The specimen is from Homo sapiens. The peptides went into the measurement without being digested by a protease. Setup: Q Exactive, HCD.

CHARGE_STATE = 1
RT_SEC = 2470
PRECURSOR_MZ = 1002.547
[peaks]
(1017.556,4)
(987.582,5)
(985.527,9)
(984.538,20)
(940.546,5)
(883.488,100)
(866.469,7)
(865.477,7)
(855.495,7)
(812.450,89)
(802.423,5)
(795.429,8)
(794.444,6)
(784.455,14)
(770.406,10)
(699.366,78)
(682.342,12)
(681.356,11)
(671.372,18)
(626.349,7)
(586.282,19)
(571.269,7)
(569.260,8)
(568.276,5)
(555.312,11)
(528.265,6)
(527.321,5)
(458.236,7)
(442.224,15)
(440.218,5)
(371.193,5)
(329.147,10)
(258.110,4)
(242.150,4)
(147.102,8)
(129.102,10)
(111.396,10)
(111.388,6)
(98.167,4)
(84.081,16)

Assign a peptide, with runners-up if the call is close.
KEAEQILAT
Match confidence: high, 99%

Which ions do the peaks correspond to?
84.08 K-17 immonium; 242.15 int QI; 258.11 int EQ; 329.15 int AEQ; 371.19 int EQI; 440.22 b4-18; 527.32 y5-18; 568.28 b5-18; 569.26 b5-17; 586.28 b5; 671.37 a6; 681.36 b6-18; 682.34 b6-17; 699.37 b6; 784.46 a7; 794.44 b7-18; 795.43 b7-17; 812.45 b7; 855.50 a8; 865.48 b8-18; 866.47 b8-17; 883.49 b8; 984.54 parent-18; 985.53 parent-17

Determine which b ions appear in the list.
b5, b6, b7 and b8.

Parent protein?
Mediator of RNA polymerase II transcription subunit 4 (MED4, Q9NPJ6), residues 115 to 123.

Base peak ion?
m/z 883.488 corresponds to b8, i.e. the first 8 residues (KEAEQILA), charge 1+.